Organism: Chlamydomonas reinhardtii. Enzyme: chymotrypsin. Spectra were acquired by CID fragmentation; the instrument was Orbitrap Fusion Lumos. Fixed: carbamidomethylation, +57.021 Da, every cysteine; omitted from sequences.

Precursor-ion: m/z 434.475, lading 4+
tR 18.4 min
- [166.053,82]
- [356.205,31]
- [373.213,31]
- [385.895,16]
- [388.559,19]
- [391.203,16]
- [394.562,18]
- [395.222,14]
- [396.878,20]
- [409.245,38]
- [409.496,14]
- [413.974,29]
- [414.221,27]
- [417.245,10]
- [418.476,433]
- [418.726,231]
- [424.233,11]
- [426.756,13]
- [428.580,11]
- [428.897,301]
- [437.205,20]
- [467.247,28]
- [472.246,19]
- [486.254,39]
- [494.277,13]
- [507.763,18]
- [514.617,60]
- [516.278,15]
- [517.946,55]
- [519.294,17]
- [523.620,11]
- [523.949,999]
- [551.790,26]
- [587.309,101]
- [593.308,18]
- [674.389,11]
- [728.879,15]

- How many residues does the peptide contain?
  Residues: 15.

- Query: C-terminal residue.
  Methionine, written M.

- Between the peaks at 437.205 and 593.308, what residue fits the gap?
  Spacing 156.103 -> arginine (R), residue mass 156.101.

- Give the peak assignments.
  166.05 -> y1 | 356.21 -> AQR internal | 418.48 -> precursor-CH4SO^4 | 418.73 -> precursor-CH4SO^4 13C | 437.21 -> y4 | 467.25 -> b12^3 | 472.25 -> b8^2 | 486.25 -> b13^3 | 507.76 -> b9^2 | 523.95 -> b14^3 | 593.31 -> y5 | 728.88 -> b13^2

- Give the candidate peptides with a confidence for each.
    DARLKETEAQRTGIM[Oxidation], 0.99